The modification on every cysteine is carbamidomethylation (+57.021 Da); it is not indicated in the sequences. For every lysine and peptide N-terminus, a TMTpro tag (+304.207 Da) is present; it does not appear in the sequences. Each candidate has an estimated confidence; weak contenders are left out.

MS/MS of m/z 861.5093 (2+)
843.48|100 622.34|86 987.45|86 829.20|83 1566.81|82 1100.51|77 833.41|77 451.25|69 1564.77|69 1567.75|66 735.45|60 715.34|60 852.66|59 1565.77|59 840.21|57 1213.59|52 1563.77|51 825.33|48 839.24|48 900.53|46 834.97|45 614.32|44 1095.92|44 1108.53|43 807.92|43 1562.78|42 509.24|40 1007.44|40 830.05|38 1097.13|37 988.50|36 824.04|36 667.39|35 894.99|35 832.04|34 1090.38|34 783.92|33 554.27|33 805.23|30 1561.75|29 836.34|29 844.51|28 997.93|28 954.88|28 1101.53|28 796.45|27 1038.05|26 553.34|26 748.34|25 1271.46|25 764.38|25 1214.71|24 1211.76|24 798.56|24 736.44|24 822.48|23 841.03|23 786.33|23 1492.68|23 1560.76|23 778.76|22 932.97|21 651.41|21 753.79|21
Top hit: GFIISNATYK (prob. 99%)
Mods: only the fixed ones
Error: +1.8 ppm
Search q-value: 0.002
From protein: Vascular endothelial growth factor receptor 1 (FLT1, P17948)
Protein positions: 191-200
Species: Homo sapiens
Stretches of unproven order: G1-F2
Ion assignments:
mz,ion
451.25,y1
509.24,b2
614.32,y2
622.34,b3
715.34,y3
735.45,b4
736.44,b4 isotope
786.33,y4
822.48,b5
852.66,precursor-H2O^2+
900.53,y5
987.45,y6
988.50,y6 isotope
1007.44,b7
1100.51,y7
1101.53,y7 isotope
1108.53,b8
1213.59,y8
1214.71,y8 isotope

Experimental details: Origin (species): Homo sapiens. The sample: material: retina (macular punch inferior to fovea); mixed in multiplex: post-mortem interval 12 h and 18 h, 7 donors; fraction: high pH fraction 35% acetonitrile. Digestion enzyme: trypsin. Which instrument and fragmentation? Orbitrap Eclipse and CID. Fragment masses are of low resolution, good to about 0.5 m/z.